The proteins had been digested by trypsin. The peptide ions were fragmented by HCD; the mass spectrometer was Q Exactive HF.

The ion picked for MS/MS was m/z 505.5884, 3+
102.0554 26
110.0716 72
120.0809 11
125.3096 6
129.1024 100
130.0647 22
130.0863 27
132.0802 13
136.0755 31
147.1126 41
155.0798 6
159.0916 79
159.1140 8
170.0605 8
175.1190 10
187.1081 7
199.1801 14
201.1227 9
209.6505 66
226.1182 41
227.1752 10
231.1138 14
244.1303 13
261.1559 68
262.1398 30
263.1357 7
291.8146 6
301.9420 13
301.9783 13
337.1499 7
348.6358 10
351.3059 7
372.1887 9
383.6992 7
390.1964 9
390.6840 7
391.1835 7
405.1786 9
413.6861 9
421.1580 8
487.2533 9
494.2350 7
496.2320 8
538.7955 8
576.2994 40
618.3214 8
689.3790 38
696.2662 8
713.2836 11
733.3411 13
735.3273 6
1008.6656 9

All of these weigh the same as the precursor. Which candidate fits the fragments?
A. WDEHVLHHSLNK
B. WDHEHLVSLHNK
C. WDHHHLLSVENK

Option: C; peptide: WDHHHLLSVENK. Match counts for b and y ions: 3 for A, 3 for B and 8 for C.

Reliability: 0.99
Annotation: 102.0554: E immonium, 110.0716: H immonium, 129.1024: y1-H2O, 130.0863: y1-NH3, 147.1126: y1, 159.0916: W immonium, 159.1140: internal SV-CO, 187.1081: internal SV, 199.1801: internal LL-CO, 201.1227: internal LS, 227.1752: internal LL, 244.1303: y2-NH3, 261.1559: y2, 372.1887: y3-H2O, 390.1964: y3, 413.6861: b6^2+, 421.1580: b3-H2O, 538.7955: y9^2+, 576.2994: y5, 689.3790: y6, 713.2836: b5